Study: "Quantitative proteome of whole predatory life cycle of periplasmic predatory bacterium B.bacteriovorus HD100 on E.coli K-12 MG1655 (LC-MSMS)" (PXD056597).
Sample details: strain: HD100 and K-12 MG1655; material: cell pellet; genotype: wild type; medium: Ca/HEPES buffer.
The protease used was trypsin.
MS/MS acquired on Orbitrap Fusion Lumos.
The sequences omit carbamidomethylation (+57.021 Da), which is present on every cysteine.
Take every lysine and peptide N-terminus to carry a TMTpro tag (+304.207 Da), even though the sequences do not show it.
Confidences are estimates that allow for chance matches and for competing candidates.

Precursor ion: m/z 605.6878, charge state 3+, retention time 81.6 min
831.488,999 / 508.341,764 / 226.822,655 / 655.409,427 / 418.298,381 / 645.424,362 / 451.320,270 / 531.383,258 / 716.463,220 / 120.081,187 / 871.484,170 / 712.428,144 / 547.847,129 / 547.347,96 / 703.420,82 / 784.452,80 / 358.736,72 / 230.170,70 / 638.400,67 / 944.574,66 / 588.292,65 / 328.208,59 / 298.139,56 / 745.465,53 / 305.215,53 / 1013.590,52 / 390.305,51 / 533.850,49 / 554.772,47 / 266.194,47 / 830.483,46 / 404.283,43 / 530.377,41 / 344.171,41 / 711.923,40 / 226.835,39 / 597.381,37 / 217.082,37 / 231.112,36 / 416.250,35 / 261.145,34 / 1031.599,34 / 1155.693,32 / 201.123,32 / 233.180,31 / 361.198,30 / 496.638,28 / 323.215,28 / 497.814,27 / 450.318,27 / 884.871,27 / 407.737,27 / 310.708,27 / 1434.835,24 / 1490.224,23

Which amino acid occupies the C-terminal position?
Lysine (K).

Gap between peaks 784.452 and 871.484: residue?
The spacing comes out at 87.032. That corresponds to serine (S), residue mass 87.032.

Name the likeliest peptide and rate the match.
1. LLNADISEFGK [almost certain]

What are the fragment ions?
451.320 -> y1+, 508.341 -> y2+, 655.409 -> y3+, 328.208 -> y3++, 784.452 -> y4+, 871.484 -> y5+, 418.298 -> b1+, 531.383 -> b2+, 645.424 -> b3+, 716.463 -> b4+, 831.488 -> b5+, 944.574 -> b6+, 1031.599 -> b7+, 1013.590 -> b7-H2O+, 390.305 -> a1+, 201.123 -> internal-IS, 217.082 -> internal-SE, 120.081 -> immonium F, 305.215 -> whole tag